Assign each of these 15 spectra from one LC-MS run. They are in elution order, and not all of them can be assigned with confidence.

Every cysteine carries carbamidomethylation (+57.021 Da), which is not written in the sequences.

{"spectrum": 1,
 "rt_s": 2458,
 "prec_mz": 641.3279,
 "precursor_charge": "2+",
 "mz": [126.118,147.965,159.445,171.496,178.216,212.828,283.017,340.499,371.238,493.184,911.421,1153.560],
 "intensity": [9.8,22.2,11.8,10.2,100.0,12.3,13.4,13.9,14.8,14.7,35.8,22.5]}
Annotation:
911.421,y7
1153.560,y8
371.238,b2
Shortlist:
#1 KK[+114.0429]MMEIMTR	likely
#2 K[+114.0429]KMMEIMTR	long shot
The doubt is over which residue is modified.
Measured neutral mass: 1280.641 Da

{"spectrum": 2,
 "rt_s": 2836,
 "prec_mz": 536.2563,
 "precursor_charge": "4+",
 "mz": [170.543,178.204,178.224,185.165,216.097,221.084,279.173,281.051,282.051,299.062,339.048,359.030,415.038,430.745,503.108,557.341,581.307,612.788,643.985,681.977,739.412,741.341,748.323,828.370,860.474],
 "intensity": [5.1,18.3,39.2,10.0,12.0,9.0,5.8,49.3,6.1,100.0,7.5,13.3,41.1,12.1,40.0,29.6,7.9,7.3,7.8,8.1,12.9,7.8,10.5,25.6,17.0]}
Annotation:
581.307,y5
741.341,y6
828.370,y7
612.788,y10++
Shortlist:
#1 VAFERGEEPGK[+114.0429]SCGYSVR	toss-up
Measured neutral mass: 2140.996 Da

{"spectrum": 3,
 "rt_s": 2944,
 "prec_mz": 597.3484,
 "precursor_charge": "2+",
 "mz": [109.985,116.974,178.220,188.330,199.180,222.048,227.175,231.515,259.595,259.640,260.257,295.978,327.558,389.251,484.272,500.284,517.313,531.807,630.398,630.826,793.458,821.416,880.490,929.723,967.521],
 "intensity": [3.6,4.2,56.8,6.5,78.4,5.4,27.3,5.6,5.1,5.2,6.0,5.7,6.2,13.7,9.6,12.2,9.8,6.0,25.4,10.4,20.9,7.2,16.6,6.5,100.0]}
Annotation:
389.251,y2
517.313,y3
630.398,y4
793.458,y5
880.490,y6
967.521,y7
484.272,y7++
227.175,b2
500.284,y3-NH3
531.807,y8-H2O++
199.180,a2
Shortlist:
#1 LLSSYLQK[+114.0429]K	likely
#2 LLSSYLQKK[+114.0429]	long shot
The doubt is over which residue is modified.
Measured neutral mass: 1192.682 Da

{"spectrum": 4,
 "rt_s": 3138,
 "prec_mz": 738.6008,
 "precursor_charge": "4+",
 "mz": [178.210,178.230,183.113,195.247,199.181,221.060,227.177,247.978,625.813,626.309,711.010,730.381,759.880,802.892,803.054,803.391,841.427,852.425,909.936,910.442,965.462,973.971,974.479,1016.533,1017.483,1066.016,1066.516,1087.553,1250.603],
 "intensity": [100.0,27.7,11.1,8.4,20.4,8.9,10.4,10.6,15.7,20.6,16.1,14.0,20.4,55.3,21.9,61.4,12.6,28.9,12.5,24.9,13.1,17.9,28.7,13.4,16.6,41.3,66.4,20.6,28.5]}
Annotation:
802.892,y13++
852.425,y14++
909.936,y15++
973.971,y16++
1017.483,y17++
1066.016,y18++
711.010,y18+++
965.462,y16-NH3++
183.113,b2-H2O
803.391,y13++ 13C
910.442,y15++ 13C
974.479,y16++ 13C
1066.516,y18++ 13C
Shortlist:
#1 VTESASVM[+15.9949]PSQDVSGSEDTFPNK[+114.0429]RPR	toss-up
Measured neutral mass: 2950.374 Da

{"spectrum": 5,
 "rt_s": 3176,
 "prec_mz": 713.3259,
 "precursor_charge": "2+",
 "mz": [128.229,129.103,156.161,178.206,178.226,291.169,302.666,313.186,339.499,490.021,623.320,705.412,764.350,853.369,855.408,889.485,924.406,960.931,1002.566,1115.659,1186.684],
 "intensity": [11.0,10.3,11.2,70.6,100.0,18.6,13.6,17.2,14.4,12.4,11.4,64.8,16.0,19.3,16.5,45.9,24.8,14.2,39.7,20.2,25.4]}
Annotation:
291.169,y3
853.369,y7
924.406,y8
129.103,y1-H2O
Shortlist:
#1 MGAK[+114.0429]AMNWMSGK	very likely
Chemical formula: C59H96N18O17S3; Measured neutral mass: 1424.637 Da

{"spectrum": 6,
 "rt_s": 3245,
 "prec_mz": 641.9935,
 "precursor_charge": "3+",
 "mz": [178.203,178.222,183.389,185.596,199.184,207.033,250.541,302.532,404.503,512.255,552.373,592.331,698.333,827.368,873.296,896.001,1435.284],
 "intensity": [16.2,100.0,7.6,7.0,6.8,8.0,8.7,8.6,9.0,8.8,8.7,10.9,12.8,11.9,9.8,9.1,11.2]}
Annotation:
698.333,y6
827.368,y7
512.255,y9++
Shortlist:
#1 ALK[+114.0429]M[+15.9949]IVDPVEPHGEMK	toss-up
Measured neutral mass: 1922.959 Da

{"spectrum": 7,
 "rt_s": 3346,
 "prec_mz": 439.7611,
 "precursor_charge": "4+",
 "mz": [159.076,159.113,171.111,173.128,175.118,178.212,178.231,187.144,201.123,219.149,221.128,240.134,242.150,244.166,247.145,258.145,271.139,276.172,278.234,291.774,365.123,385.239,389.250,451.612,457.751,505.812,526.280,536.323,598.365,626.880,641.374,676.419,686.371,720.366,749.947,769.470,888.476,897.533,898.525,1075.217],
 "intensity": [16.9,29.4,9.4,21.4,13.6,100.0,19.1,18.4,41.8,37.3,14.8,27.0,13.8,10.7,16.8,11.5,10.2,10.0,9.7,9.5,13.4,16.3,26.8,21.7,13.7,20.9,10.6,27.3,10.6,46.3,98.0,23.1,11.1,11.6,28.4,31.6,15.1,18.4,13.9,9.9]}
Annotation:
175.118,y1
641.374,y6
769.470,y7
385.239,y7++
897.533,y8
505.812,y9++
626.880,y10++
676.419,y11++
749.947,y12++
159.076,b2
258.145,b3
240.134,b3-H2O
Shortlist:
#1 ASVFVK[+114.0429]LQKPNAAIR	near certain
Chemical formula: C79H134N24O21; Measured neutral mass: 1755.015 Da

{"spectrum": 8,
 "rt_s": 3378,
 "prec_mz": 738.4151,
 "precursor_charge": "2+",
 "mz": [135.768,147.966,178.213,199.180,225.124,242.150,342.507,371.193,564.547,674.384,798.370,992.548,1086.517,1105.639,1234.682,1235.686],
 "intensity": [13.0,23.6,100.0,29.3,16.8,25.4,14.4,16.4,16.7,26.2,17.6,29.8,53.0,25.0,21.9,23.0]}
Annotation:
992.548,y7
1105.639,y8
1234.682,y9
242.150,b2
371.193,b3
225.124,b2-NH3
1235.686,y9 13C
Shortlist:
#1 LQELNYNLK[+114.0429]VK	likely
#2 LQELNYNLKVK[+114.0429]	long shot
The doubt is over which residue is modified.
Measured neutral mass: 1474.816 Da

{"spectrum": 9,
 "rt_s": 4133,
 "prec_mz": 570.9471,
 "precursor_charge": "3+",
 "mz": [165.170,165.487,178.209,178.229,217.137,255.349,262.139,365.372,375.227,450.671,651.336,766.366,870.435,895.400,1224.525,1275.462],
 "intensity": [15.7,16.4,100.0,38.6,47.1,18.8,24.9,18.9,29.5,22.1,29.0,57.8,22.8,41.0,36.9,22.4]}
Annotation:
262.139,y2
375.227,y3
651.336,y5
766.366,y6
895.400,y7
217.137,a2
Shortlist:
#1 MIK[+114.0429]SELEDFELDK	very likely
Chemical formula: C74H119N17O27S; Measured neutral mass: 1709.819 Da

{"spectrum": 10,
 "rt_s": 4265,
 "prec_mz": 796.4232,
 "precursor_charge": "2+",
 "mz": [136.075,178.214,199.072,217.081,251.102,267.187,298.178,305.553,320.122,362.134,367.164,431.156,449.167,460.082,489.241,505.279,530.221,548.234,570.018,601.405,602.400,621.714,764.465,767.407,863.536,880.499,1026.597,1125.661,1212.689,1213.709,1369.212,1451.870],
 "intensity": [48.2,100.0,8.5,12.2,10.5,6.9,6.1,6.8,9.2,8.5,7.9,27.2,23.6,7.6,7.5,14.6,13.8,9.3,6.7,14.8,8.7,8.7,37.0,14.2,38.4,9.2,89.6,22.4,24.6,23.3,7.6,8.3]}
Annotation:
601.405,y4
764.465,y5
863.536,y6
1026.597,y7
1125.661,y8
1212.689,y9
217.081,b2
199.072,b2-H2O
362.134,b3-H2O
449.167,b4-H2O
548.234,b5-H2O
251.102,internal SY
505.279,internal VYK[+114.0429]
136.075,imm. Y
Shortlist:
#1 ESYSVYVYK[+114.0429]VLK	likely
#2 ESYSVYVYKVLK[+114.0429]	long shot
The doubt is over which residue is modified.
Measured neutral mass: 1590.832 Da

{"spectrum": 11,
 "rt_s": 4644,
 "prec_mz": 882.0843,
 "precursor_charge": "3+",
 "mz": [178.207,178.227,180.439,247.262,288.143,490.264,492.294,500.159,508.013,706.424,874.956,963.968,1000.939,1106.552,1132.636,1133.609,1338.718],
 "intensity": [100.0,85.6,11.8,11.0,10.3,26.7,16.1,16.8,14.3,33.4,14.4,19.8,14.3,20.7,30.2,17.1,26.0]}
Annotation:
492.294,y4
706.424,y6
1338.718,y11
874.956,y15++
1106.552,y19++
Shortlist:
#1 MWDPHNDPNAQGDAFK[+114.0429]TLFVAR	toss-up
Measured neutral mass: 2643.231 Da

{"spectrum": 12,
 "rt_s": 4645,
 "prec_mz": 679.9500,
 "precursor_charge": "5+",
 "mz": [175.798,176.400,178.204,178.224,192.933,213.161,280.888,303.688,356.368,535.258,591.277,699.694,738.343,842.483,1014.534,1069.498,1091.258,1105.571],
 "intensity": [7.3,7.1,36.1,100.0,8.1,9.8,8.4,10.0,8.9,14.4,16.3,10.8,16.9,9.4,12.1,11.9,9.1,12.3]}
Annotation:
591.277,y5
738.343,y6
1069.498,y9
535.258,y9++
1014.534,b17++
1105.571,b19-H2O++
Shortlist:
#1 LK[+114.0429]ETAENSLKKPVTDCVISVPSFFTDAER	long shot
#2 LKETAENSLK[+114.0429]KPVTDCVISVPSFFTDAER	long shot
#3 LKETAENSLKK[+114.0429]PVTDCVISVPSFFTDAER	long shot
The doubt is over which residue is modified.
Measured neutral mass: 3394.714 Da

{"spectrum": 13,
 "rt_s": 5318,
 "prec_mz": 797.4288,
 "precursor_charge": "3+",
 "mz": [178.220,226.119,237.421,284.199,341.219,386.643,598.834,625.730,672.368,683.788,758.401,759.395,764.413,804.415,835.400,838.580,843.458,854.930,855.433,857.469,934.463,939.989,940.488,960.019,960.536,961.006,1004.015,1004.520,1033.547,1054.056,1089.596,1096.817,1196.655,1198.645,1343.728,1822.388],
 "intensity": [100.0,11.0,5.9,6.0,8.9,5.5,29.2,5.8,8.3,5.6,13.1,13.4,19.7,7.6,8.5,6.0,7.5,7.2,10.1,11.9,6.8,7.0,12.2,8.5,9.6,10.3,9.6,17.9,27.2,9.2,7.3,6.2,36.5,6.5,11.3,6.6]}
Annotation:
341.219,y3
758.401,y6
857.469,y7
1196.655,y9
598.834,y9++
1343.728,y10
672.368,y10++
960.019,y15++
1033.547,y16++
934.463,b8
Shortlist:
#1 VPQFSFLDIFPK[+114.0429]VTCRPPK	very likely
Chemical formula: C112H172N28O28S; Measured neutral mass: 2389.265 Da

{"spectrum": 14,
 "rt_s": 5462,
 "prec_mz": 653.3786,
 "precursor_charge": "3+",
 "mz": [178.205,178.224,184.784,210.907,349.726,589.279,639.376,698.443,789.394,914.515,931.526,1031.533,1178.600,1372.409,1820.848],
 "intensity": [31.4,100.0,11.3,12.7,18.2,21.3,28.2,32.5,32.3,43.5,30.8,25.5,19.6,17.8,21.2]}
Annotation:
698.443,y6
349.726,y6++
914.515,y8
931.526,b7
Shortlist:
#1 VK[+114.0429]ELISFLSEPEILVK	toss-up
Measured neutral mass: 1957.114 Da

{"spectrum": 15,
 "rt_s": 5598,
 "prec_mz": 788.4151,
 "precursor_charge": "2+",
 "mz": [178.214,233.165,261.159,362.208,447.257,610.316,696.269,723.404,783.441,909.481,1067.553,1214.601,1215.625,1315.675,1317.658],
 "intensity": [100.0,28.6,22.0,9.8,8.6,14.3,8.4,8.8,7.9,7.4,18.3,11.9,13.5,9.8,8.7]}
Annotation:
447.257,y4
610.316,y5
723.404,y6
909.481,y7
1067.553,y9
261.159,b2
362.208,b3
1315.675,b11
233.165,a2
Shortlist:
#1 IFTFGTWIYSVNK	near certain
Chemical formula: C78H110N16O19; Measured neutral mass: 1574.816 Da

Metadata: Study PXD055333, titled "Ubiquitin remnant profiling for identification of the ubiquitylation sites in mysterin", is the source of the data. Species of origin: Homo sapiens. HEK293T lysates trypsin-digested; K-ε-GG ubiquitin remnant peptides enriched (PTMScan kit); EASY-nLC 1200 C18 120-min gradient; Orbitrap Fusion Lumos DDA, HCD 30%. Sample conditions: strain: HEK293T; material: cells; genotype: mysterin RING finger and ATPase mutant (H4014N/K2426A/K2775A) overexpression; extract: K-ε-GG ubiquitin remnant peptide enrichment. The protease here was trypsin. Tandem mass spectra were obtained on Orbitrap Fusion Lumos by means of HCD fragmentation.